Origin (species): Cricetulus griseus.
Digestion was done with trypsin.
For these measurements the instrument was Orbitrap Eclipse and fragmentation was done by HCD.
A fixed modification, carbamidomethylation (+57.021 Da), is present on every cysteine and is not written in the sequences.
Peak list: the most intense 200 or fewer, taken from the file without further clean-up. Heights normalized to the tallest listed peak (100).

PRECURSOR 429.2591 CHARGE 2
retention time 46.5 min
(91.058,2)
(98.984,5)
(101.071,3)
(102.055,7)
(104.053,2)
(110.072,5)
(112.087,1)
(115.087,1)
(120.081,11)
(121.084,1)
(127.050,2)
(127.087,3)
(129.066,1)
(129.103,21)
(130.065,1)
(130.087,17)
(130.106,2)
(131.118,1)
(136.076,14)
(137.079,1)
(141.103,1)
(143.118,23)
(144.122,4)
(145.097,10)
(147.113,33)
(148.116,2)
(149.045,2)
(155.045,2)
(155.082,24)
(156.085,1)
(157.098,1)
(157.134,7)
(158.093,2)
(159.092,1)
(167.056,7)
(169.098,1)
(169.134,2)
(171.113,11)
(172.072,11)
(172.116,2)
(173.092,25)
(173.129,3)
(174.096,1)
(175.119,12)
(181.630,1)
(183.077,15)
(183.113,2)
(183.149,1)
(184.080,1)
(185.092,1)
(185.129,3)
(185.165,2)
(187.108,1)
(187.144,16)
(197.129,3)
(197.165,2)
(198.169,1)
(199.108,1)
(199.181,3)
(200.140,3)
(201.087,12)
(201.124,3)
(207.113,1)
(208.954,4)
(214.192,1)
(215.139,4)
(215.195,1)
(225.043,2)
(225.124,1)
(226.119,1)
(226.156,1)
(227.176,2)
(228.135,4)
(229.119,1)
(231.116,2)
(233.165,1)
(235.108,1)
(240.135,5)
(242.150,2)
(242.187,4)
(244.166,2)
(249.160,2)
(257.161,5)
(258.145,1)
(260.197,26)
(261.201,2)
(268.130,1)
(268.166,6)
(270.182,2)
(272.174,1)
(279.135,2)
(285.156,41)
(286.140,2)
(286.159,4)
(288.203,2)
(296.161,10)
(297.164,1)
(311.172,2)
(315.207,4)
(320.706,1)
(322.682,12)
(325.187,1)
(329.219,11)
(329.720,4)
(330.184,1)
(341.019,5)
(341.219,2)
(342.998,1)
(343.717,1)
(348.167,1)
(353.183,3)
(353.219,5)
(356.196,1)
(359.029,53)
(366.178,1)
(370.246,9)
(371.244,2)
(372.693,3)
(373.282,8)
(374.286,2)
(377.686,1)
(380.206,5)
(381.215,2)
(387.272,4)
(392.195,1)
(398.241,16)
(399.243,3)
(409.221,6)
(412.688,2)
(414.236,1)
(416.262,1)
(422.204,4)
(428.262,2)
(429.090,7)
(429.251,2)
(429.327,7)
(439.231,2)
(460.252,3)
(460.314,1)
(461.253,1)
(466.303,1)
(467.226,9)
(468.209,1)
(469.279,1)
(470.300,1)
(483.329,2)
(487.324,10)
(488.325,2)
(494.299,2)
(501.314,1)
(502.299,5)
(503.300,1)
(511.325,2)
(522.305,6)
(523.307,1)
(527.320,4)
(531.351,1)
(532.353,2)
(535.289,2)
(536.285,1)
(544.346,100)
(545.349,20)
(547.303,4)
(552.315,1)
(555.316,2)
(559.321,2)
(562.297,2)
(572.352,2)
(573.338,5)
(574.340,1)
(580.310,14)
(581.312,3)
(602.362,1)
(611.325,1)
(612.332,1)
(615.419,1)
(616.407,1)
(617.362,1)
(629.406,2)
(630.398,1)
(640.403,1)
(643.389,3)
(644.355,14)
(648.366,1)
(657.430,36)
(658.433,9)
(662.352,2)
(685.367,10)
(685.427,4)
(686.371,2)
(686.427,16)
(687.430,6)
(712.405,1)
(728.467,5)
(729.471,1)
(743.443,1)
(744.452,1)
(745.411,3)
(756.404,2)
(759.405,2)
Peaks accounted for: a1 (102.055), y1-H2O (129.103), y1-NH3 (130.087), y1-H2O M+1 (130.106), y1 (147.113), y1 M+1 (148.116), a2 (173.092), a2 M+1 (174.096), b2-H2O (183.077), b2-H2O M+1 (184.080), b2 (201.087), int(ALG) (242.150), y2-H2O (242.187), y4^2 (244.166), y2 (260.197), y2 M+1 (261.201), int(LGN) (285.156), int(LGN) M+1 (286.159), b3-H2O (296.161), b3-H2O M+1 (297.164), y6-NH3^2 (320.706), y6^2 (329.219), y6^2 M+1 (329.720), int(NII) (341.219), b4-H2O (353.183), int(ALGN) (356.196), y3 (373.282), y3 M+1 (374.286), int(LGNI) (398.241), int(LGNI) M+1 (399.243), b5-H2O (467.226), b5-NH3 (468.209), y4-NH3 (470.300), y4 (487.324), y4 M+1 (488.325), y5-NH3 (527.320), y5 (544.346), y5 M+1 (545.349), b6-H2O (580.310), b6-H2O M+1 (581.312), y6-NH3 (640.403), y6 (657.430), y6 M+1 (658.433), y7 (728.467), y7 M+1 (729.471)
Call: EALGNIIK - firm, 99%
Mods: none
Elemental formula: C38H68N10O12
Monoisotopic mass: 856.5018 Da
Share of listed intensity explained: 47%
Backbone bonds with an ion: 7 of 7
From protein: HEAT repeat-containing protein 1 (Heatr1, A0A8C2MP98)
Protein's organism: Cricetulus griseus
Order not fixed by the main ion series: none
Probably mixed in: AVGPASILK (2+, m/z 428.27): b2 (171.113), b3 (228.135), b4 (325.187), y4 (460.314), y5 (531.351), y7 (685.427)